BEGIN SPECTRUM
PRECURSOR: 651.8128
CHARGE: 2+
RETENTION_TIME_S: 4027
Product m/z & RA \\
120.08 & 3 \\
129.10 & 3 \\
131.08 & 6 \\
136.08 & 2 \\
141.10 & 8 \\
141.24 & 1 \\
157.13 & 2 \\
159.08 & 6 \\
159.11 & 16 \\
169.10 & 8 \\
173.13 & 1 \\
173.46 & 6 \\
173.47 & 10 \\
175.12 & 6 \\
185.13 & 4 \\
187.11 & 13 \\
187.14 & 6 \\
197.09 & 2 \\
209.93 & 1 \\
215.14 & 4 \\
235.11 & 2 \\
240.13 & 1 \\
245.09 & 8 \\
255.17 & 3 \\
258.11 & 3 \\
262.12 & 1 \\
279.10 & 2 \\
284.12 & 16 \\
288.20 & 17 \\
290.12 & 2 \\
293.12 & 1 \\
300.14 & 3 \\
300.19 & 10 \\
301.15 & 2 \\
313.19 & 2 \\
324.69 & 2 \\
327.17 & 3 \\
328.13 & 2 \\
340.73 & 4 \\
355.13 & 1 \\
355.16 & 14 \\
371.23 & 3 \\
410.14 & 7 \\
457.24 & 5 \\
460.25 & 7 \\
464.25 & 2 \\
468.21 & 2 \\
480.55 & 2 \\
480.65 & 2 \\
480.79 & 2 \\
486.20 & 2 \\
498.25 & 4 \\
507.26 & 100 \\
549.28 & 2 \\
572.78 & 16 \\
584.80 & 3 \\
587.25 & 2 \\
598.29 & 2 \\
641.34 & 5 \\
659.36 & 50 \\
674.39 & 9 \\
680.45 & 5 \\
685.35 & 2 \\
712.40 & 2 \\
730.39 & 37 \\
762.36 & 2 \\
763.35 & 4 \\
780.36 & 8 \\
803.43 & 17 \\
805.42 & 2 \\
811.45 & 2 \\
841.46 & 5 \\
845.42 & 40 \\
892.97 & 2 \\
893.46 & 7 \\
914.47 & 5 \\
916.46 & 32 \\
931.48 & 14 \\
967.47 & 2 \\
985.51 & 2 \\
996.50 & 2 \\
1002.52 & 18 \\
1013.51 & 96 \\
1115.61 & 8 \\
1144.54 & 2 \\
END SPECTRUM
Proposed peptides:
#1 SAMPADAPLC(+58.01)LR [99%]
Elemental formula: C54H91N15O18S2
Monoisotopic mass: 1301.6108 Da
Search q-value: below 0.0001
Source protein: Fibromodulin (FMOD, A0A8D1W6S0)
Protein positions: 358-369
Protein's organism: Sus scrofa
Measured neutral mass: 1301.611 Da
Fragment matches: 131.08 a2 | 141.10 int. PA-28 | 159.08 b2 | 169.10 int. PA | 175.12 y1 | 258.11 int. ADA | 284.12 int. PAD | 288.20 y2 | 290.12 b3 | 300.14 int. AMP | 355.16 int. PADA | 498.25 y9-18(2+) | 507.26 y9(2+) | 572.78 y10(2+) | 659.36 y5 | 730.39 y6 | 845.42 y7 | 916.46 y8 | 1013.51 y9
Probable co-eluting peptide: SVLAQETLGDLR/2 at m/z 651.36, with 187.11 b2 | 300.19 b3 | 371.23 b4 | 460.25 y4 | 674.39 y6 | 803.43 y7 | 931.48 y8 | 1002.52 y9 | 1115.61 y10

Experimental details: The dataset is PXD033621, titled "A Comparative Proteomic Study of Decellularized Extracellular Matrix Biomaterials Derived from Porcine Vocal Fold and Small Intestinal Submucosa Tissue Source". The sample analysed here came from Sus scrofa. Enzymatic digestion was performed using trypsin. Spectra were acquired on Orbitrap Fusion.